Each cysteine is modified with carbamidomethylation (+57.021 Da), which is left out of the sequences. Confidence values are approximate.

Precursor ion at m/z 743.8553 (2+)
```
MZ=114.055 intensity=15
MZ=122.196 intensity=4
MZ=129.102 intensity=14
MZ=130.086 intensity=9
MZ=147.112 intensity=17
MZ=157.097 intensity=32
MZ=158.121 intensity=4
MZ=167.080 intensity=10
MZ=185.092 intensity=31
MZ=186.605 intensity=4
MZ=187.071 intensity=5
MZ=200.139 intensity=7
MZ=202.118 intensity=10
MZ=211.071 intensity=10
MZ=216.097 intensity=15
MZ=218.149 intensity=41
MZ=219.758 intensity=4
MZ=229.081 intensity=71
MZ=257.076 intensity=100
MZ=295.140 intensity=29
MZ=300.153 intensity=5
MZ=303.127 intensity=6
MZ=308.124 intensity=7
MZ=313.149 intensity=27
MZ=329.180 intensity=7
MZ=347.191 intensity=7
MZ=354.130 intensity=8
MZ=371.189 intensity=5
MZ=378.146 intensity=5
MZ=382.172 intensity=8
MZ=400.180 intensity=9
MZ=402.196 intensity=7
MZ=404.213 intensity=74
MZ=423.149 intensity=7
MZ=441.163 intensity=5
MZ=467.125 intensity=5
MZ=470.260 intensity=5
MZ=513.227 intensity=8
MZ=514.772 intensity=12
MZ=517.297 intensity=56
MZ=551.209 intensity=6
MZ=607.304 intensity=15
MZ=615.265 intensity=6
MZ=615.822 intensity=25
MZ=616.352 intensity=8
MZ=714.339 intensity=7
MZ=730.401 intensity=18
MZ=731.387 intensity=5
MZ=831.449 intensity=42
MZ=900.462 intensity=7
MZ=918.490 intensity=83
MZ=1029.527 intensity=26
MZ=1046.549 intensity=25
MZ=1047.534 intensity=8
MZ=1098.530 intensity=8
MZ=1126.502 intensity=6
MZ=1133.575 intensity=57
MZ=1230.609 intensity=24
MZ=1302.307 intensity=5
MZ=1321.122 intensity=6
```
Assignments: 147.112: y1, 218.149: y2, 347.191: y3, 404.213: y4, 517.297: y5, 730.401: y7, 831.449: y8, 918.490: y9, 1046.549: y10, 1133.575: y11, 1230.609: y12, 615.822: y12++, 257.076: b2, 354.130: b3, 441.163: b4, 129.102: y1-H2O, 130.086: y1-NH3, 200.139: y2-H2O, 329.180: y3-H2O, 900.462: y9-H2O, 1029.527: y10-NH3, 514.772: y10-H2O++, 607.304: y12-NH3++, 423.149: b4-H2O, 551.209: b5-H2O, 114.055: a1, 229.081: a2, 157.097: internal PS-CO, 167.080: internal PS-H2O, 185.092: internal PS, 187.071: internal GE, 216.097: internal SQ, 295.140: internal PSQ-H2O, 300.153: internal LGE, 303.127: internal SQS, 313.149: internal PSQ, 371.189: internal LGEA, 400.180: internal PSQS, 402.196: internal STNV
Best hit: [Delta:H(2)C(2)]-DDPSQSTNVLGEAK [probable, 90%]
Mods: an acetaldehyde adduct on the N-terminus | Monoisotopic mass: 1485.6947 Da | Precursor error: +0.9 ppm | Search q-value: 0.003 | Protein match: Immunoglobulin G-binding protein A (spa, P38507) | Neutral mass: 1485.696 Da | Residues the ladder does not order: D1-D2, N8-V9

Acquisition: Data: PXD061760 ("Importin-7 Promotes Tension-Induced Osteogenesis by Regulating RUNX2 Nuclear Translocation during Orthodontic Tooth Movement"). Source species: Rattus norvegicus. The sample: material: bone marrow mesenchymal stem cells (lysate); pull-down: anti-IPO7 antibody; extract: immunoprecipitate. Digested with trypsin. Instrument: Q Exactive. Fragment m/z values are singly charged equivalents where a charge could be assigned, and as recorded otherwise.